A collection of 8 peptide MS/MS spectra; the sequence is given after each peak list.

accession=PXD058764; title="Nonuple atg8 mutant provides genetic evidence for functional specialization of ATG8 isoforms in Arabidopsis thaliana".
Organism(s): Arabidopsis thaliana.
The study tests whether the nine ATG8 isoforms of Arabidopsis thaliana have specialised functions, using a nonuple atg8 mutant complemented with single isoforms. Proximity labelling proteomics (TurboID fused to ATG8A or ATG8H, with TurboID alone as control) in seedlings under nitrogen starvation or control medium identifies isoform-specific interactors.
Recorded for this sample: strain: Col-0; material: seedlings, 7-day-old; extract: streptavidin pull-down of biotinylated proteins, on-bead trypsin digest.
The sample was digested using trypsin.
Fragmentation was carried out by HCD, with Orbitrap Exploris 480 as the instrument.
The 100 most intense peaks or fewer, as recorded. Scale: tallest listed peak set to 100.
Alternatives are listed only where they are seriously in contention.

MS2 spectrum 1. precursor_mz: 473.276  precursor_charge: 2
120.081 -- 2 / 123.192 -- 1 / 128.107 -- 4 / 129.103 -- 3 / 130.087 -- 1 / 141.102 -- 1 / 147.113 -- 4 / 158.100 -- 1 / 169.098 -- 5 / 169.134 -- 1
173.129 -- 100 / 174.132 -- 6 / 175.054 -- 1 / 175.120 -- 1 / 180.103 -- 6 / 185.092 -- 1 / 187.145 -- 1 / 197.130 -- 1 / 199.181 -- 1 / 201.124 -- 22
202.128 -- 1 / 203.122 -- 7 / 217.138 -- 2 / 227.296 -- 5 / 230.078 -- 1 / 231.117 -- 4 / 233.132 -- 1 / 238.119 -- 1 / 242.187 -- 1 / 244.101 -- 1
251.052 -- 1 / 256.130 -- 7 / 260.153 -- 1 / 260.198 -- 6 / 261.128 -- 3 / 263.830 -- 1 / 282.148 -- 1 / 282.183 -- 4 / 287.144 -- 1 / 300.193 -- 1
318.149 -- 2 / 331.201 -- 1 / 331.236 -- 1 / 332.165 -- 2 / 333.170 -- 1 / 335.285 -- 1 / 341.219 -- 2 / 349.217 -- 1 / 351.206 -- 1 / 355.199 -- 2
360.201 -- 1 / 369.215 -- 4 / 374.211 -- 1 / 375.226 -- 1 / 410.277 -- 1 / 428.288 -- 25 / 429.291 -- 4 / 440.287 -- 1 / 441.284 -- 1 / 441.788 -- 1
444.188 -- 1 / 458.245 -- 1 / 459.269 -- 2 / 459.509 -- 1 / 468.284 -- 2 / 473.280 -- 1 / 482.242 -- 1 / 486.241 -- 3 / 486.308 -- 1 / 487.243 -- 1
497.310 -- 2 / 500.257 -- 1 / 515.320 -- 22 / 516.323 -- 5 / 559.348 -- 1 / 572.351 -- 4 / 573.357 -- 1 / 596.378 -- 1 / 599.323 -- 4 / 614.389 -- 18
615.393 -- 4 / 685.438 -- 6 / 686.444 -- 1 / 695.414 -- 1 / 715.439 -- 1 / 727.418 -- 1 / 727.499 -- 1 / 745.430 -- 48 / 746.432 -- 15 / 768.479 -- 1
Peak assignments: y1-H2O+ at 129.10; y1-NH3+ at 130.09; int. PA-CO at 141.10; y1+ at 147.11; int. PA at 169.10; a2+ at 173.13; a2+ isotope at 174.13; int. SP at 185.09; b2+ at 201.12; b2+ isotope at 202.13; int. MV-CO at 203.12; int. MV at 231.12; int. SPA-H2O at 238.12; y2-H2O+ at 242.19; int. SPA at 256.13; y2+ at 260.20; int. PAL at 282.18; int. MVS at 318.15; y3+ at 331.24; b3+ at 332.17; b3+ isotope at 333.17; int. VSPA at 355.20; int. SPAL at 369.22; y4-H2O+ at 410.28; y4+ at 428.29; y4+ isotope at 429.29; p++ at 473.28; y5-H2O+ at 497.31; b5-H2O+ at 500.26; y5+ at 515.32; y5+ isotope at 516.32; y6-H2O+ at 596.38; y6+ at 614.39; y6+ isotope at 615.39; y7-H2O+ at 727.42; y7+ at 745.43; y7+ isotope at 746.43
Rank 1: SIMVSPALK [99%]
Mods: none
Elemental formula: C42H76N10O12S
Calculated mass: 944.5365 Da
Explained intensity: 81%

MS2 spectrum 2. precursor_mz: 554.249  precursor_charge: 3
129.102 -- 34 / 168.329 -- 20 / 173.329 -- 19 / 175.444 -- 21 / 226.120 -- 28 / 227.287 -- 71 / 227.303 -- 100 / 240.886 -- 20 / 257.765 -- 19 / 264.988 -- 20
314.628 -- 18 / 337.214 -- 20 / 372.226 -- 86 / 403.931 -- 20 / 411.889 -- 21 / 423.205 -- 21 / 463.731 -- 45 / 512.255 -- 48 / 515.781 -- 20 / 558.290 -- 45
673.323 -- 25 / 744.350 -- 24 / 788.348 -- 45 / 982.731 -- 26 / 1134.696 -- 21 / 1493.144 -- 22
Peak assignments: b2++ at 129.10; y3+ at 372.23; y5+ at 558.29; y6+ at 673.32; b7+ at 744.35; y7+ at 788.35
Rank 1: KKEEDGGEDDGEPQK [90%]
Mods: none
Elemental formula: C66H105N19O31
Calculated mass: 1659.7224 Da
Explained intensity: 30%

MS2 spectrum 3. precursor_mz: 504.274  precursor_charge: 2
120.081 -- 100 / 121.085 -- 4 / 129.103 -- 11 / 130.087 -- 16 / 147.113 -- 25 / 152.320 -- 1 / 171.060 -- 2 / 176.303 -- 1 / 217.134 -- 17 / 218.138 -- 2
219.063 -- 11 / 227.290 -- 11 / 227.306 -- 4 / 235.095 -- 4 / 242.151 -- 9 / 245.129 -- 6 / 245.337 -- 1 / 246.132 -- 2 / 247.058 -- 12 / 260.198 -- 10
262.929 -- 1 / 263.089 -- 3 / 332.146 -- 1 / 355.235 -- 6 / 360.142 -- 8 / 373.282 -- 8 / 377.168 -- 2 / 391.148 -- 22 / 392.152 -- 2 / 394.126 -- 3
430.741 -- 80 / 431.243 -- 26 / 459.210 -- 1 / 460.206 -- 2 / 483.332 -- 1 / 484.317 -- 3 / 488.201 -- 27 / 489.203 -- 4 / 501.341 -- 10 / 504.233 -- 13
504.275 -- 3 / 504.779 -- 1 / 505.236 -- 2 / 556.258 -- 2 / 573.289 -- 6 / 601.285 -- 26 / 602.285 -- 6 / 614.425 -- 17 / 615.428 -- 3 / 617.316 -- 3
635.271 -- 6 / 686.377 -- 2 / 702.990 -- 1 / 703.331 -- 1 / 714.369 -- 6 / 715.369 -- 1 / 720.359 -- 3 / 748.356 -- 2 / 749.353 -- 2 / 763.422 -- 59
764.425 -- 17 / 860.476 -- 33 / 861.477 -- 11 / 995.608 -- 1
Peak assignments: F immonium at 120.08; F immonium isotope at 121.09; y1-H2O+ at 129.10; y1-NH3+ at 130.09; y1+ at 147.11; a2+ at 217.13; a2+ isotope at 218.14; int. PC[Methylthio]-CO at 219.06; int. C[Methylthio]I-CO at 235.10; int. IQ at 242.15; b2+ at 245.13; b2+ isotope at 246.13; int. PC[Methylthio] at 247.06; y2+ at 260.20; int. C[Methylthio]I at 263.09; int. IQI at 355.24; int. PC[Methylthio]I at 360.14; y3+ at 373.28; int. C[Methylthio]IQ at 391.15; int. C[Methylthio]IQ isotope at 392.15; b3+ at 394.13; y7++ at 430.74; y7++ isotope at 431.24; y4-H2O+ at 483.33; y4-NH3+ at 484.32; int. PC[Methylthio]IQ at 488.20; int. PC[Methylthio]IQ isotope at 489.20; y4+ at 501.34; int. C[Methylthio]IQI at 504.23; p++ at 504.28; p++ isotope at 504.78; int. C[Methylthio]IQI isotope at 505.24; int. PC[Methylthio]IQI at 601.29; int. PC[Methylthio]IQI isotope at 602.29; y5+ at 614.43; y5+ isotope at 615.43; b5+ at 635.27; int. PC[Methylthio]IQII at 714.37; int. PC[Methylthio]IQII isotope at 715.37; a6+ at 720.36; b6+ at 748.36; b6+ isotope at 749.35; y6+ at 763.42; y6+ isotope at 764.43; y7+ at 860.48; y7+ isotope at 861.48
Rank 1: FPC[Methylthio]IQIIK [99%]
Mods: methylthio (MMTS) blocking on C3
Elemental formula: C47H78N10O10S2
Calculated mass: 1006.5344 Da
Explained intensity: 94%

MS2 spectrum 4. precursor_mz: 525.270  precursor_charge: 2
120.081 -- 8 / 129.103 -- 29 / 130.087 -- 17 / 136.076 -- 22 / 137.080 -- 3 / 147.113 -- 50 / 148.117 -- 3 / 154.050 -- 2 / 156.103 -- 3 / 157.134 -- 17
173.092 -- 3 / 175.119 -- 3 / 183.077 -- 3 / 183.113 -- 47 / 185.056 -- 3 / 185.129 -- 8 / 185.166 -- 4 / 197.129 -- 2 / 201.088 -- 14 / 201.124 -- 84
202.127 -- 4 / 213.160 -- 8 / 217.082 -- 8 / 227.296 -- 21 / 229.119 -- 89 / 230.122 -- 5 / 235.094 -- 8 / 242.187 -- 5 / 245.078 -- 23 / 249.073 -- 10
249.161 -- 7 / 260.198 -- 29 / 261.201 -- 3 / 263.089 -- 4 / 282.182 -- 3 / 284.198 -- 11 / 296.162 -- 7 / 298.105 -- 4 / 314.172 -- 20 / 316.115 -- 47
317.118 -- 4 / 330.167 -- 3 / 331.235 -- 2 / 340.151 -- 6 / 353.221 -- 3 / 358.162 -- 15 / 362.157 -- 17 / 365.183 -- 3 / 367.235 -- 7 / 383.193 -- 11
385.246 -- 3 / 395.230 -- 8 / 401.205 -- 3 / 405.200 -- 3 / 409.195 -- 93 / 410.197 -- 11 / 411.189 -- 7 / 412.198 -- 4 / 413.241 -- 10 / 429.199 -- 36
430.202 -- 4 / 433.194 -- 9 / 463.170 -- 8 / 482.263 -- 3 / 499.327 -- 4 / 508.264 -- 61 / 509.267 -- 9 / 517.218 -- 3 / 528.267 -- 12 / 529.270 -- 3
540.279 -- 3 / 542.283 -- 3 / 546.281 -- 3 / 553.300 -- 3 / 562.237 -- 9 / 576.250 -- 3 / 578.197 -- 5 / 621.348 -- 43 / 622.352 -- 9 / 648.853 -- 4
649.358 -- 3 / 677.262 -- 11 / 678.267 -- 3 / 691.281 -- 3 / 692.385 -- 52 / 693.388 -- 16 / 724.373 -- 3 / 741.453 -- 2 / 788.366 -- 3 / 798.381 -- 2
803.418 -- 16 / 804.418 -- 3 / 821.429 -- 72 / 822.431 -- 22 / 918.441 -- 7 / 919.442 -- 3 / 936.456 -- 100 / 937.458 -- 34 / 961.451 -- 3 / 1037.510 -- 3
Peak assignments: y1-H2O+ at 129.10; y1-NH3+ at 130.09; y1+ at 147.11; y1+ isotope at 148.12; int. AL-CO at 157.13; int. EA-CO at 173.09; int. EA-H2O at 183.08; int. AL at 185.13; int. LV-CO at 185.17; int. EA at 201.09; a2+ at 201.12; a2+ isotope at 202.13; int. LV at 213.16; int. DE-CO at 217.08; b2+ at 229.12; b2+ isotope at 230.12; int. C[Methylthio]L-CO at 235.09; y2-H2O+ at 242.19; int. DE at 245.08; int. VC[Methylthio] at 249.07; y2+ at 260.20; y2+ isotope at 261.20; int. C[Methylthio]L at 263.09; int. ALV at 284.20; int. EAL-H2O at 296.16; int. DEA-H2O at 298.11; int. EAL at 314.17; int. DEA at 316.12; int. DEA isotope at 317.12; a3+ at 330.17; b3-H2O+ at 340.15; b3+ at 358.16; int. LVC[Methylthio] at 362.16; a4+ at 401.21; y3+ at 409.20; y3+ isotope at 410.20; b4-H2O+ at 411.19; int. EALV at 413.24; b4+ at 429.20; b4+ isotope at 430.20; int. ALVC[Methylthio] at 433.19; y4+ at 508.26; y4+ isotope at 509.27; b5+ at 542.28; y5+ at 621.35; y5+ isotope at 622.35; y6+ at 692.39; y6+ isotope at 693.39; y7-H2O+ at 803.42; y7-H2O+ isotope at 804.42; y7+ at 821.43; y7+ isotope at 822.43; y8-H2O+ at 918.44; y8-H2O+ isotope at 919.44; y8+ at 936.46; y8+ isotope at 937.46
Rank 1: LDEALVC[Methylthio]LK [99%]
Mods: methylthio (MMTS) blocking on C7
Elemental formula: C45H80N10O14S2
Calculated mass: 1048.5297 Da
Explained intensity: 82%

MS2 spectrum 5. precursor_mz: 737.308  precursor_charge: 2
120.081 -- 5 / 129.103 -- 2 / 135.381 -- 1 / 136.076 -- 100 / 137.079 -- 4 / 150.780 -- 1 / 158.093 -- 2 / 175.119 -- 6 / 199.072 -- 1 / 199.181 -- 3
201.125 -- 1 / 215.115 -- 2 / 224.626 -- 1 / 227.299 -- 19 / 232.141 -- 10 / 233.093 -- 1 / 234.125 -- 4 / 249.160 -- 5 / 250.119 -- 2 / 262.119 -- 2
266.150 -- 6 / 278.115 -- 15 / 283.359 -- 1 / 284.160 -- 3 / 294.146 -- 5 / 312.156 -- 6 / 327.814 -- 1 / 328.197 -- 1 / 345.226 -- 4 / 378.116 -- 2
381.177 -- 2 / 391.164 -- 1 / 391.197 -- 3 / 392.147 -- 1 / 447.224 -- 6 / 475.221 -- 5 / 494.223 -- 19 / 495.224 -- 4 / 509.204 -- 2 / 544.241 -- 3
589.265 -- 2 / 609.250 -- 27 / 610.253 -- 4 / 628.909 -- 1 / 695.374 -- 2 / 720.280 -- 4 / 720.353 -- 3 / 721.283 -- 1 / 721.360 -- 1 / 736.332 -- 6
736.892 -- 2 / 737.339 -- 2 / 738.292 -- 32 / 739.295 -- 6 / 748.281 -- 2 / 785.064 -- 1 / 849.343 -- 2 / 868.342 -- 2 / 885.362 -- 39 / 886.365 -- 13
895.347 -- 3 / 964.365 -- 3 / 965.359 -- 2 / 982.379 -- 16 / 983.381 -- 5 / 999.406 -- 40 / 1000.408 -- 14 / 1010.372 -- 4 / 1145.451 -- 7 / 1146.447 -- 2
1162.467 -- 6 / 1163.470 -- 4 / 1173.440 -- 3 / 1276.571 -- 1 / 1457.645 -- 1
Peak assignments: F immonium at 120.08; Y immonium at 136.08; Y immonium isotope at 137.08; y1-NH3+ at 158.09; y1+ at 175.12; b2+ at 199.07; int. SL at 201.13; y2-NH3+ at 215.12; y2+ at 232.14; int. NF-CO at 234.13; int. YN-CO at 250.12; int. NF at 262.12; int. YN at 278.12; a3+ at 284.16; b3-H2O+ at 294.15; b3+ at 312.16; y3-NH3+ at 328.20; y3+ at 345.23; int. DC[Methylthio]L at 378.12; int. NFE at 391.16; int. LYN at 391.20; int. FED at 392.15; a4+ at 447.22; b4+ at 475.22; y4+ at 494.22; y4+ isotope at 495.22; b5+ at 589.27; y5+ at 609.25; y5+ isotope at 610.25; y6-H2O+ at 720.28; y6-H2O+ isotope at 721.28; y7-NH3+ at 868.34; y7+ at 885.36; y7+ isotope at 886.37; y8-NH3+ at 982.38; y8-NH3+ isotope at 983.38; y8+ at 999.41; y8+ isotope at 1000.41; y9-NH3+ at 1145.45; y9-NH3+ isotope at 1146.45; y9+ at 1162.47; y9+ isotope at 1163.47
Rank 1: [Gln->pyro-Glu]-QSLYNFEDC[Methylthio]LGR [99%]
Mods: cyclisation to pyroglutamate on the N-terminus and methylthio (MMTS) blocking on C9
Elemental formula: C63H92N16O21S2
Calculated mass: 1472.6064 Da
Explained intensity: 76%

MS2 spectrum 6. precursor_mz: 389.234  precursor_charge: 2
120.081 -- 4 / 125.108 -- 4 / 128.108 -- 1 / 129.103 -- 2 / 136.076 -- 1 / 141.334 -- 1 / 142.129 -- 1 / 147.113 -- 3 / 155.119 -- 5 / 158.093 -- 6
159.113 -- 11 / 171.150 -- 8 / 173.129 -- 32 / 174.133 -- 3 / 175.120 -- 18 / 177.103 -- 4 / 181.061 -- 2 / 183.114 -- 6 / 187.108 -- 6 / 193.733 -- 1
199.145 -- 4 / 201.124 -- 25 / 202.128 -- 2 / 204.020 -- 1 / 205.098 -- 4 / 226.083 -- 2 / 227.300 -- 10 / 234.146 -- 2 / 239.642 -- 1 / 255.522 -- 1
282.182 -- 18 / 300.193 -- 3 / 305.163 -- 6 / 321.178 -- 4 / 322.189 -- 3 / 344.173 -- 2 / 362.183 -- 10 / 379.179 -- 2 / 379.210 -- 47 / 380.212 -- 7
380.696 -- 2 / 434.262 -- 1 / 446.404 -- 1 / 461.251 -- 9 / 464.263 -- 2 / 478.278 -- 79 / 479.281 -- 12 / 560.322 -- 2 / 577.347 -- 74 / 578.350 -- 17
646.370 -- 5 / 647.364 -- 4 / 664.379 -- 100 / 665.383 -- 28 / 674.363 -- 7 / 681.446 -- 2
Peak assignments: F immonium at 120.08; y1-NH3+ at 158.09; int. SV-CO at 159.11; int. VV-CO at 171.15; a2+ at 173.13; a2+ isotope at 174.13; y1+ at 175.12; int. GF-CO at 177.10; b2-H2O+ at 183.11; int. SV at 187.11; int. VV at 199.15; b2+ at 201.12; b2+ isotope at 202.13; int. GF at 205.10; y4++ at 239.64; b3-H2O+ at 282.18; b3+ at 300.19; y2-NH3+ at 305.16; y2+ at 322.19; y3-NH3+ at 362.18; y3+ at 379.21; y3+ isotope at 380.21; y4-NH3+ at 461.25; y4+ at 478.28; y4+ isotope at 479.28; y5-NH3+ at 560.32; y5+ at 577.35; y5+ isotope at 578.35; y6-H2O+ at 646.37; y6+ at 664.38; y6+ isotope at 665.38
Rank 1: LSVVGFR [99%]
Mods: none
Elemental formula: C36H60N10O9
Calculated mass: 776.4545 Da
Explained intensity: 90%

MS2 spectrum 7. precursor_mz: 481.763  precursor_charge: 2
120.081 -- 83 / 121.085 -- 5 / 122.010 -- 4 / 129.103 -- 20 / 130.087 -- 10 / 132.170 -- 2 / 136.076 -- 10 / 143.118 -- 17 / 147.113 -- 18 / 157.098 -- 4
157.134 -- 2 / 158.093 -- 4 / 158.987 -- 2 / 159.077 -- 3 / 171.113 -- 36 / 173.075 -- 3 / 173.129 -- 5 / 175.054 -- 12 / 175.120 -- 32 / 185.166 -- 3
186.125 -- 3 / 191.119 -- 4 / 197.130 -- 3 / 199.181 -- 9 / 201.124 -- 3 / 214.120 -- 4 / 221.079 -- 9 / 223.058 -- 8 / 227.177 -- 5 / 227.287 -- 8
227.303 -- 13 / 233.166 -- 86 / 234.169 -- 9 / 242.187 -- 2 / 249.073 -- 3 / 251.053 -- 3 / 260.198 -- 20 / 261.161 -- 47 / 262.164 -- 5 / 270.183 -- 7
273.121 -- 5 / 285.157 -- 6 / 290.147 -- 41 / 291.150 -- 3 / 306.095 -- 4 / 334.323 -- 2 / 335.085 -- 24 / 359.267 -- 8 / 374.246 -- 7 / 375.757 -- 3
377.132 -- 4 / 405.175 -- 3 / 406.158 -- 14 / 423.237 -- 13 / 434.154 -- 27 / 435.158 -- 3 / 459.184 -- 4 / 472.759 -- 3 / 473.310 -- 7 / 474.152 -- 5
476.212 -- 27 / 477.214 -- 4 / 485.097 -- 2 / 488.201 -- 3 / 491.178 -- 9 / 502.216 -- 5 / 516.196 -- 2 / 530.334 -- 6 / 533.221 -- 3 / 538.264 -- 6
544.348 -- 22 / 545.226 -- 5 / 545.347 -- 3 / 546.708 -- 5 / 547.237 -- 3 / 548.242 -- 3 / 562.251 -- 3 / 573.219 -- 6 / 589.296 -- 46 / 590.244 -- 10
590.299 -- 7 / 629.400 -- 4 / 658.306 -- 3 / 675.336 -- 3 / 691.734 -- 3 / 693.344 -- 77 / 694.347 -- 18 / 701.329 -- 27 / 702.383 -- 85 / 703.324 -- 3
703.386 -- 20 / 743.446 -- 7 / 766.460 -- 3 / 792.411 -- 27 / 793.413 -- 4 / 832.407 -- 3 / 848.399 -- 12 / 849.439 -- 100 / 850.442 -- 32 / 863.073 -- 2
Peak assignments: y1-H2O+ at 129.10; y1-NH3+ at 130.09; a2+ at 143.12; y1+ at 147.11; b2+ at 171.11; a3+ at 242.19; y2+ at 260.20; b3+ at 270.18; int. ANV at 285.16; int. GVC[Methylthio] at 306.10; int. C[Methylthio]AN at 335.09; y3+ at 359.27; int. GVC[Methylthio]A at 377.13; int. VC[Methylthio]AN at 434.15; int. VC[Methylthio]AN isotope at 435.16; p-H2O++ at 472.76; y4+ at 473.31; y5+ at 544.35; y5+ isotope at 545.35; a7+ at 675.34; y6+ at 693.34; y6+ isotope at 694.35; b7+ at 703.32; y7+ at 792.41; y7+ isotope at 793.41; y8-NH3+ at 832.41; y8+ at 849.44; y8+ isotope at 850.44
Rank 1: LGVC[Methylthio]ANVLK [99%]
Mods: methylthio (MMTS) blocking on C4
Elemental formula: C41H75N11O11S2
Calculated mass: 961.5089 Da
Explained intensity: 38%

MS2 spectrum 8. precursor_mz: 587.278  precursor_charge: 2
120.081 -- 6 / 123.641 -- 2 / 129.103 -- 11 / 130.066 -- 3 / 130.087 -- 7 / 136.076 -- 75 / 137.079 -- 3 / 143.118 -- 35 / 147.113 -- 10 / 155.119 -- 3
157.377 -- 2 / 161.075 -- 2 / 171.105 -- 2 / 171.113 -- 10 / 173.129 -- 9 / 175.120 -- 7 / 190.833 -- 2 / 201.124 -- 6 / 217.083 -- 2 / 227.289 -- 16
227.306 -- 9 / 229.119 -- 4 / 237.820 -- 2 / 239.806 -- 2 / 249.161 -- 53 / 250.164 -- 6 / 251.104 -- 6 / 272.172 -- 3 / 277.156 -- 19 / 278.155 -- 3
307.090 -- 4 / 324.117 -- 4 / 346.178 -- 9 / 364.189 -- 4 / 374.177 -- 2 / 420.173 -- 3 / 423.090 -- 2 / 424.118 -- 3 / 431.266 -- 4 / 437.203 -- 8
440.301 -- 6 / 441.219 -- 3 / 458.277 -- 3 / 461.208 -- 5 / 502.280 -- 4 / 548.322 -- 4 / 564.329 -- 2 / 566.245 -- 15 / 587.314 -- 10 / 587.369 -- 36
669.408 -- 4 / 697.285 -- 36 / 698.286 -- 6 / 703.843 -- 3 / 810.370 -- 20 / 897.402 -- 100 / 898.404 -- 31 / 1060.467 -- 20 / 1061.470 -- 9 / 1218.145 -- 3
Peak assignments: Y immonium at 136.08; Y immonium isotope at 137.08; int. SI-CO at 173.13; y1+ at 175.12; int. SI at 201.12; a2+ at 249.16; a2+ isotope at 250.16; int. YS at 251.10; b2+ at 277.16; y2-NH3+ at 307.09; y2+ at 324.12; b3-H2O+ at 346.18; b3+ at 364.19; int. IME at 374.18; y3-NH3+ at 420.17; y3+ at 437.20; int. SIME at 461.21; y4+ at 566.25; y5+ at 697.29; y5+ isotope at 698.29; y6+ at 810.37; y7+ at 897.40; y7+ isotope at 898.40; y8+ at 1060.47; y8+ isotope at 1061.47
Rank 1: LYSIMEIC[Methylthio]R [99%]
Mods: methylthio (MMTS) blocking on C8
Elemental formula: C50H84N12O14S3
Calculated mass: 1172.5392 Da
Explained intensity: 67%